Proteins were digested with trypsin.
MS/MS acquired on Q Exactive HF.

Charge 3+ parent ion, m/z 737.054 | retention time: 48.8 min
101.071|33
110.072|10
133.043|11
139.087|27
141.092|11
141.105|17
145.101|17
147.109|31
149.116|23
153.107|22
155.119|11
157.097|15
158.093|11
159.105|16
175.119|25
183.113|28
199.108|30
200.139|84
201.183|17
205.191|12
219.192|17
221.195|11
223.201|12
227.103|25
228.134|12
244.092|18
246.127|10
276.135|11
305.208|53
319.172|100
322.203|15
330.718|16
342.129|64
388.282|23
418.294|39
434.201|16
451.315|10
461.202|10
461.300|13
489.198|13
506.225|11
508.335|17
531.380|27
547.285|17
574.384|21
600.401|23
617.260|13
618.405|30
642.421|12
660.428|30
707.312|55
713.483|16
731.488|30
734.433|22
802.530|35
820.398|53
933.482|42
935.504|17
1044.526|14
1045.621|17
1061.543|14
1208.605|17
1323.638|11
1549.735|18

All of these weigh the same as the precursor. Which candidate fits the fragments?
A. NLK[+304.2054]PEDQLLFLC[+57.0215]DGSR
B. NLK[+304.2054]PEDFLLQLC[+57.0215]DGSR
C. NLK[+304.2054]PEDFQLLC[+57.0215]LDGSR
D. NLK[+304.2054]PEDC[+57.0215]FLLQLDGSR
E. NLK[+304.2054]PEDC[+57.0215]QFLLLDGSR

Selected: C, NLK[+304.2054]PEDFQLLC[+57.0215]LDGSR. Matched ions (b and y): 10 for A, 11 for B, 14 for C, 10 for D and 10 for E.

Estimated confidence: 99%
Annotation:
- y3, 319.172
- a2, 200.139
- internal PED, 342.129
- y6, 707.312
- y7, 820.398
- y8, 933.482
- immonium Q, 101.071
- b3, 660.428
- y1, 175.119
- y13, 1549.735
- y5, 547.285
- y10, 1208.605
- y4, 434.201
- b3^2+, 330.718
- b3-NH3^2+, 322.203
- y9, 1061.543
- y9-NH3, 1044.526
- internal PEDF, 489.198
- internal PEDFQ, 617.260
- b3-H2O, 642.421
- b2, 228.134
- y11, 1323.638
- y1-NH3, 158.093
- immonium C(cam), 133.043